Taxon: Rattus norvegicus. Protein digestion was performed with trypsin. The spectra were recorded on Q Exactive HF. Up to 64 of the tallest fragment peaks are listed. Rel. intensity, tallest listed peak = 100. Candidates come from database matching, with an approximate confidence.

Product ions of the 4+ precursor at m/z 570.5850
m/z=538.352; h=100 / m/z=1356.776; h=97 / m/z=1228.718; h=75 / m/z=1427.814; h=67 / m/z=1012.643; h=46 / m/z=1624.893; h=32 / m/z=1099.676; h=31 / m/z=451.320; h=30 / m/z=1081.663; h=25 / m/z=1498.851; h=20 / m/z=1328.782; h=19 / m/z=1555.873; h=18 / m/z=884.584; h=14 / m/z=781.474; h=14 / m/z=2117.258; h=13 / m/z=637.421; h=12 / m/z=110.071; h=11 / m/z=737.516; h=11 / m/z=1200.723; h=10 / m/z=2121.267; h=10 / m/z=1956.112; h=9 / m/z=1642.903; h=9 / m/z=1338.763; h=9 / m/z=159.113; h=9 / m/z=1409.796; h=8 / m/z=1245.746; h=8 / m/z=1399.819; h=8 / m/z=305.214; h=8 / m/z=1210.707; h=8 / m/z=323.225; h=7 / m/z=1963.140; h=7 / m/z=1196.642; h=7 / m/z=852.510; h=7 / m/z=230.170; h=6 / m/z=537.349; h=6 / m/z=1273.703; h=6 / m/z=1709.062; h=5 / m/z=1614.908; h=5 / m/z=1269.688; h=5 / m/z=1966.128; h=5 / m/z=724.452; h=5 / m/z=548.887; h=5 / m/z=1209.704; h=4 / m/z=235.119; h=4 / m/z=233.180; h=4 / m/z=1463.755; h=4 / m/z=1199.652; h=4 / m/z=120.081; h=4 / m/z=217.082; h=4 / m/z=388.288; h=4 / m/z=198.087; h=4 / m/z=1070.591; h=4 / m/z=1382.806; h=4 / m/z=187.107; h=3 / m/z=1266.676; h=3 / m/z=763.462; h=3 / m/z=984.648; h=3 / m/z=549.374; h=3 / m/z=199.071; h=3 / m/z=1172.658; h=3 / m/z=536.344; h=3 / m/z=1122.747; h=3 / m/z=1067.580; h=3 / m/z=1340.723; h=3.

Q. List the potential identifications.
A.
1) [+304.2071]-K[+304.2071]FQSEQAAGSVSK[+304.2071] (99%)

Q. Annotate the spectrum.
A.
451.320 → y1
538.352 → y2
637.421 → y3
724.452 → y4
781.474 → y5
852.510 → y6
737.516 → b1
884.584 → b2
1012.643 → b3
1099.676 → b4
1228.718 → b5
1356.776 → b6
1427.814 → b7
1498.851 → b8
1555.873 → b9
1642.903 → b10
763.462 → y5-H2O
1081.663 → b4-H2O
1210.707 → b5-H2O
1338.763 → b6-H2O
1409.796 → b7-H2O
1624.893 → b10-H2O
984.648 → a3
1200.723 → a5
1328.782 → a6
1399.819 → a7
1614.908 → a10
159.113 → internal SV-CO
187.107 → internal SV
199.071 → internal SE-H2O
217.082 → internal SE
120.081 → imm(F)
305.214 → whole tag